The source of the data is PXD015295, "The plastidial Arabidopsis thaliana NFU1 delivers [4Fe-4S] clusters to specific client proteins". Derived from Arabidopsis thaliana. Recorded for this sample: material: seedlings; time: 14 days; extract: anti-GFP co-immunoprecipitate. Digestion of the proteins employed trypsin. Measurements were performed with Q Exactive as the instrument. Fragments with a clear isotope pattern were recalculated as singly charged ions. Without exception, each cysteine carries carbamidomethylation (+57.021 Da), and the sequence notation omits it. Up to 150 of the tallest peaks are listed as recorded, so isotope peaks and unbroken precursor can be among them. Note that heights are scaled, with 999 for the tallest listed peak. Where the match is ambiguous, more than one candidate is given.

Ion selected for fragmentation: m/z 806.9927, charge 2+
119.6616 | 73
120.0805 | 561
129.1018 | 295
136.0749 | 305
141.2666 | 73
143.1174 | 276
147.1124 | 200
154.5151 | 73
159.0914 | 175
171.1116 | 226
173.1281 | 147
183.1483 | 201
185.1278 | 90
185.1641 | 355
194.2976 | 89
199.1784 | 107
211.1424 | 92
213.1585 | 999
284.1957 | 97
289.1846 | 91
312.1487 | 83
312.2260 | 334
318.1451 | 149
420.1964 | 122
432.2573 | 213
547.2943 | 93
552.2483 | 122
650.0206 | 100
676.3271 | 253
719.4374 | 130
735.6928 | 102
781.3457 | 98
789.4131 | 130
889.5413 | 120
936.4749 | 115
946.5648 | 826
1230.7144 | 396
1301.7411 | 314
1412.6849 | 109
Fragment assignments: y1 +K (147.1124), y3 +AA (289.1846), y7 (719.4374), y9 +GL (889.5413), y10 +G (946.5648), y14 (1230.7144), y15 +A (1301.7411), b2 +VL (213.1585), b3 +V (312.2260), y1-18 (129.1018), a2 (185.1641), int VA-28 (143.1174), int VA (171.1116), int AL (185.1278), int LVA (284.1957), immonium F (120.0805)
Potential peptides:
  VLVAGGGIGGLVFALAAK: 0.90
Mods: none
Chemical formula: C76H129N19O19
Theoretical neutral mass: 1611.9712 Da
Share of listed intensity explained: 64%
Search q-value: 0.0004